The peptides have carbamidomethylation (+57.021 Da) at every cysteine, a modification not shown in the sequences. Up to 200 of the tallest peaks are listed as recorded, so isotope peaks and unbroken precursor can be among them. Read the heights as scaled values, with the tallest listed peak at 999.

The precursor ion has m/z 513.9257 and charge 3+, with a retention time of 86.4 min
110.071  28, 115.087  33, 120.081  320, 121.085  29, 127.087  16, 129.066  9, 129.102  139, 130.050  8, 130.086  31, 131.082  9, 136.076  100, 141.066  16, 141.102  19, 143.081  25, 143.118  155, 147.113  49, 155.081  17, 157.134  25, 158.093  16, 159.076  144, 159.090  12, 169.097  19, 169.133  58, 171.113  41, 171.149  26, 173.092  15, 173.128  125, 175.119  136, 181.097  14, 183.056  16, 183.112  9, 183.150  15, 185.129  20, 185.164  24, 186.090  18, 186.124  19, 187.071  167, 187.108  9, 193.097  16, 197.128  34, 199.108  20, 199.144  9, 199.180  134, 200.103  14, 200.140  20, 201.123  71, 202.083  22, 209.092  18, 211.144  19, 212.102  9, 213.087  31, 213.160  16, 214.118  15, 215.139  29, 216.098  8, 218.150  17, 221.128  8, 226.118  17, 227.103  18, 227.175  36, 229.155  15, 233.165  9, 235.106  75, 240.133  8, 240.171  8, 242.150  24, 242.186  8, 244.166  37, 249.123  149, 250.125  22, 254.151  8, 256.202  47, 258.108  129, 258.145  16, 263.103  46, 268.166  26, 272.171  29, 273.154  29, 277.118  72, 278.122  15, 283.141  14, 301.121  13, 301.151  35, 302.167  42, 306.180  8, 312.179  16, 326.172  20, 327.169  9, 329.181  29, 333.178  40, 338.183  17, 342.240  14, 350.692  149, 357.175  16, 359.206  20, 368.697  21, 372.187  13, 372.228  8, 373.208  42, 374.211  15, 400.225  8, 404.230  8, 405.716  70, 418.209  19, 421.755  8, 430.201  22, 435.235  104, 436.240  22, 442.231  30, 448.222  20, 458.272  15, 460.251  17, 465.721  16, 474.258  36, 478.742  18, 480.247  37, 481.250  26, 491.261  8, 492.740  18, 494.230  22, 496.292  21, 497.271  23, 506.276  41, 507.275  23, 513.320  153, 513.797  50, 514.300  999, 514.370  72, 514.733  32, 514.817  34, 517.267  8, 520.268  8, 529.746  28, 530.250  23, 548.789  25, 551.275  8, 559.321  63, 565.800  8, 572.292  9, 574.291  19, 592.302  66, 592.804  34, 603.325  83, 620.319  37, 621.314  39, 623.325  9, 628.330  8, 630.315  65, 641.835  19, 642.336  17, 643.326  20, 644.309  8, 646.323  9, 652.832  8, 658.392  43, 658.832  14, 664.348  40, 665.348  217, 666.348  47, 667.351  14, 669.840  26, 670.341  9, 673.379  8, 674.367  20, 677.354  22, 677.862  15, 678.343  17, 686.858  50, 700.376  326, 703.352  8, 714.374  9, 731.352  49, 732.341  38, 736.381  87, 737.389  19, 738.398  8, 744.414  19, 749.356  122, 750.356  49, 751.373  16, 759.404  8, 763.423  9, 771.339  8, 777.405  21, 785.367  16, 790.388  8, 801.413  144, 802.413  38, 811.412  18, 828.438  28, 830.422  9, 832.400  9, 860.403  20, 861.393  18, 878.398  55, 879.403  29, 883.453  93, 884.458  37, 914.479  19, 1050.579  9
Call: DAAVSGGVFAPQQHR 0.99
PTMs: none
Chemical formula: C66H102N22O21
Monoisotopic mass: 1538.7590 Da
Mass error: -2.4 ppm
Matched intensity: 23%
Backbone bonds with an ion: 9 of 14
Residues whose order the peaks leave open: D1-A2, G6-V8, P11-Q13
Peak identities: 110.071 imm H, 120.081 imm F, 121.085 imm F isotope, 158.093 y1-NH3, 159.076 a2, 175.119 y1, 187.071 b2, 202.083 int. SGG, 214.118 int. GGV, 240.133 int. AVS-H2O, 242.150 int. AAV, 258.108 b3, 258.145 int. AVS, 301.151 int. VSGG, 312.179 y2, 333.178 y5++, 357.175 b4, 368.697 y6++, 442.231 y7++, 548.789 y10++, 592.302 y11++, 592.804 y11++ isotope, 641.835 y12++, 642.336 y12++ isotope, 665.348 y5, 666.348 y5 isotope, 667.351 y5 2nd isotope, 677.354 y13++, 677.862 y13++ isotope, 736.381 y6, 737.389 y6 isotope, 738.398 y6 2nd isotope, 883.453 y7, 884.458 y7 isotope
Looks chimeric with: SLQPPAPYR (2+, m/z 514.78): 201.123 b2, 329.181 b3, 338.183 y2, 435.235 y3, 603.325 y5, 700.376 y6, 828.438 y7

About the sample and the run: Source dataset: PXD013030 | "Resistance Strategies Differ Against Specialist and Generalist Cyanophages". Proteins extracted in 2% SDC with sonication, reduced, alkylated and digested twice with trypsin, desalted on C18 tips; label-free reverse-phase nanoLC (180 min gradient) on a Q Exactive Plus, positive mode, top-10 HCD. Sample details: organism: Synechococcus; treatment: cyanophage infection. The digestion used trypsin. Fragmentation method: HCD.